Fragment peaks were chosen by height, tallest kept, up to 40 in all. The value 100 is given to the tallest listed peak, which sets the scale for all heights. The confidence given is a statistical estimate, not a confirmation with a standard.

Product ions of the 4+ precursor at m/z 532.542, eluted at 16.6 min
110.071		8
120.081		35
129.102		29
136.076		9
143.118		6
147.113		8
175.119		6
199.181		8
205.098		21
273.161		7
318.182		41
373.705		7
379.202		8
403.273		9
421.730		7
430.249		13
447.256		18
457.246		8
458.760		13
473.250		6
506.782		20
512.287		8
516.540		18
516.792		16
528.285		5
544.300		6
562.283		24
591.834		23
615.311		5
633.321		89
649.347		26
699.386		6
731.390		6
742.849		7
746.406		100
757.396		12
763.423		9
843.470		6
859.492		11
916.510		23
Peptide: M(ox)ADRLKVDGIVAPSTRPER - probable, 90%
Chemical formula: C89H155N29O29S
Share of listed intensity explained: 20%
Bonds covered: 7 of 18
Source protein: Orotidine 5'-phosphate decarboxylase (pyrF, Q6LZM2)
Location: 138-156
Precursor neutral mass: 2126.139 Da
Residues whose order the peaks leave open: M1-K6, G9-I10, P13-E18
Annotated peaks: 649.347 y12^2, 591.834 y11^2, 506.782 y9^2, 516.540 p-CH4SO^4, 516.792 p-CH4SO^4 isotope, 457.246 y8^2, 421.730 y7^2, 175.119 y1, 731.390 b6, 473.250 b8^2, 528.285 p-NH3^4

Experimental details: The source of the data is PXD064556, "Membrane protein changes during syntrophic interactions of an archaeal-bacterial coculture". The study's record names Nitratidesulfovibrio vulgaris str. Hildenborough and Methanococcus maripaludis S2. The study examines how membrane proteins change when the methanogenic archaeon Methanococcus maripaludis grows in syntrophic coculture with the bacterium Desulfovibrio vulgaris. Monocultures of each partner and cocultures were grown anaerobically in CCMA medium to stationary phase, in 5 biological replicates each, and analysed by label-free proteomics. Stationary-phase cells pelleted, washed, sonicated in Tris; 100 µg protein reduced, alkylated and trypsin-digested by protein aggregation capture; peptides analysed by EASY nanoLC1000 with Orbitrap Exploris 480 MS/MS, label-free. Sample conditions: treatment: monoculture; material: whole cells; medium: CCMA medium, anaerobic, 37 °C; time: stationary phase. The digesting enzyme was trypsin. The instrument was Orbitrap Exploris 480, and the fragmentation method was HCD.